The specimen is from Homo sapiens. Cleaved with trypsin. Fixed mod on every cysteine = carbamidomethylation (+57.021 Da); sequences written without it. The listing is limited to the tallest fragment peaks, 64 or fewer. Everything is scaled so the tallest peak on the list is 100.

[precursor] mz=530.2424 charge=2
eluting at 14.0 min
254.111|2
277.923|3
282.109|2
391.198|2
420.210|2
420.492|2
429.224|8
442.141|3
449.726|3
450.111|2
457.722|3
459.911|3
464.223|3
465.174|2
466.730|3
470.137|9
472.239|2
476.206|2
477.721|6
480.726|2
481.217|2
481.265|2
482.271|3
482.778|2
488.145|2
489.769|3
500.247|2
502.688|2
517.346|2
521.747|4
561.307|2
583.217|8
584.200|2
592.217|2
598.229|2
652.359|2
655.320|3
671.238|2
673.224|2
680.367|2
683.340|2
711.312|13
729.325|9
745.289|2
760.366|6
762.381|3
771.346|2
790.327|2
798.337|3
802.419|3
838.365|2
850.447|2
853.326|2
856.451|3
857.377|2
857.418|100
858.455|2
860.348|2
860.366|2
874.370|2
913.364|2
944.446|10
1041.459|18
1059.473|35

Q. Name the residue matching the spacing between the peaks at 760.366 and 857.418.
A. The gap equals 97.052 and corresponds to proline (P), which has a residue mass of 97.053.

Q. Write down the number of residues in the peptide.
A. Its length is 8 residues.

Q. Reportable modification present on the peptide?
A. Yes, the peptide bears phosphorylation on Y4.

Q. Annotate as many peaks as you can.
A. 760.366 [y5], 857.418 [y6], 944.446 [y7], 913.364 [b7], 420.210 [y6-18^2+], 464.223 [y7-17^2+], 282.109 [b3-18], 1059.473 [precursor], 583.217 [int PY(+79.97)EL], 711.312 [int PY(+79.97)ELK]

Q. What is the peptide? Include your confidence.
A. DSPY(+79.97)ELKK
Chance of being right: 0.95
Other contenders: none in contention